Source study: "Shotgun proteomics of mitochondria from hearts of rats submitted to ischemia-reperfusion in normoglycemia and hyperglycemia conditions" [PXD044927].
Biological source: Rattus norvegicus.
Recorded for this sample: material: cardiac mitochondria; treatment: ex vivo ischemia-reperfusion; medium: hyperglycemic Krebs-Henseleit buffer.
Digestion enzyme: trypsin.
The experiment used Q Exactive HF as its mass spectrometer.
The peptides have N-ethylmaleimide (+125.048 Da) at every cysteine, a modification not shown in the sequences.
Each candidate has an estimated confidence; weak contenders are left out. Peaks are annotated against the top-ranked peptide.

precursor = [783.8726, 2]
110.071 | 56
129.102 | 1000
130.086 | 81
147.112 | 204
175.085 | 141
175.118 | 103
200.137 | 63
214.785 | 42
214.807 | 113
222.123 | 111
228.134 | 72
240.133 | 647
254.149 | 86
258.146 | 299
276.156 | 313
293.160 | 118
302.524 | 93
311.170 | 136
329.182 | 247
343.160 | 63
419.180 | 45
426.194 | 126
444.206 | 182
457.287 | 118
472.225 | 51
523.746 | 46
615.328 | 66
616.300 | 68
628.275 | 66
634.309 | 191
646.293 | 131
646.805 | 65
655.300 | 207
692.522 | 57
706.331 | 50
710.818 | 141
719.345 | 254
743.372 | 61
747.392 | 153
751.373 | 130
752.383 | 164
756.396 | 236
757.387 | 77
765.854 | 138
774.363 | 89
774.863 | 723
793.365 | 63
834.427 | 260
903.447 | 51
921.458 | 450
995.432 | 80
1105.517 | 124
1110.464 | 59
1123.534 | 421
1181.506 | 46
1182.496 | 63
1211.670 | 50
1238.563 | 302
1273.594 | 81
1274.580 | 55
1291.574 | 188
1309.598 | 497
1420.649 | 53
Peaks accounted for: 147.112 -> y1 +K, 276.156 -> y2 +E, 634.309 -> y5 +SRD, 747.392 -> y6 +L, 834.427 -> y7 +S, 921.458 -> y8 +S, 1123.534 -> y9 +W[Oxidation], 1238.563 -> y10 +D, 1309.598 -> y11 +A, 655.300 -> y11^2, 719.345 -> y12^2 +K, 258.146 -> b2 +EK, 329.182 -> b3 +A, 444.206 -> b4 +D, 646.293 -> b5 +W[Oxidation], 1291.574 -> b11, 1420.649 -> b12 +E, 710.818 -> b12^2, 129.102 -> y1-H2O, 130.086 -> y1-NH3, 616.300 -> y5-H2O, 903.447 -> y8-H2O, 1105.517 -> y9-H2O, 240.133 -> b2-H2O, 311.170 -> b3-H2O, 426.194 -> b4-H2O, 628.275 -> b5-H2O, 1273.594 -> b11-H2O, 1274.580 -> b11-NH3, 774.863 -> parent-H2O^2, 200.137 -> int KA
Assignment: EKADW[Oxidation]SSLSRDEK - probable
Mods: oxidation on W5 | Molecular formula: C65H103N19O26 | Calculated monoisotopic mass: 1565.7322 Da | Precursor error: -1.0 ppm | Backbone bonds with an ion: 10 of 12 | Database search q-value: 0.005 | Species: Rattus norvegicus | Order not fixed by the main ion series: S9-D11